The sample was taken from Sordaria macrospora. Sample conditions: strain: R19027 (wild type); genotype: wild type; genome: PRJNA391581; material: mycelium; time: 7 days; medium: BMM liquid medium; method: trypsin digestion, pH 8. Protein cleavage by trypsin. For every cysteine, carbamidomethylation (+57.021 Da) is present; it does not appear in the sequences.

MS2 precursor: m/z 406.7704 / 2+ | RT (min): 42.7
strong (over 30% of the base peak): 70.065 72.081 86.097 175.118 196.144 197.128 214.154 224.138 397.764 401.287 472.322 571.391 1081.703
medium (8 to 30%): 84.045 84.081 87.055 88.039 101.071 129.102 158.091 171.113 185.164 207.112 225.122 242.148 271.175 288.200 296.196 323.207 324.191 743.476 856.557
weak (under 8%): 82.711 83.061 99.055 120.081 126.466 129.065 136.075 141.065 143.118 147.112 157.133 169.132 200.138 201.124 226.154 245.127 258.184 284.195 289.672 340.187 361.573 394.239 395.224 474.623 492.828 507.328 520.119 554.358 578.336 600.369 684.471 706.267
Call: QLVALLR (medium); QLVAILR (very low)
Interpreted peaks, taking the likeliest candidate:
| m/z | ion |
|---|---|
| 72.081 | imm V |
| 84.045 | imm Q-NH3 |
| 86.097 | imm L/I |
| 101.071 | a1 |
| 143.118 | int(VA-CO) |
| 158.091 | y1-NH3 |
| 171.113 | int(VA) |
| 175.118 | y1 |
| 214.154 | a2 |
| 224.138 | b2-H2O |
| 225.122 | b2-NH3 |
| 242.148 | b2 |
| 271.175 | y2-NH3 |
| 284.195 | int(LVA) |
| 288.200 | y2 |
| 323.207 | b3-H2O |
| 324.191 | b3-NH3 |
| 394.239 | b4-H2O |
| 395.224 | b4-NH3 |
| 397.764 | prec-H2O++ |
| 401.287 | y3 |
| 472.322 | y4 |
| 507.328 | b5-H2O |
| 554.358 | y5-NH3 |
| 571.391 | y5 |
| 684.471 | y6 |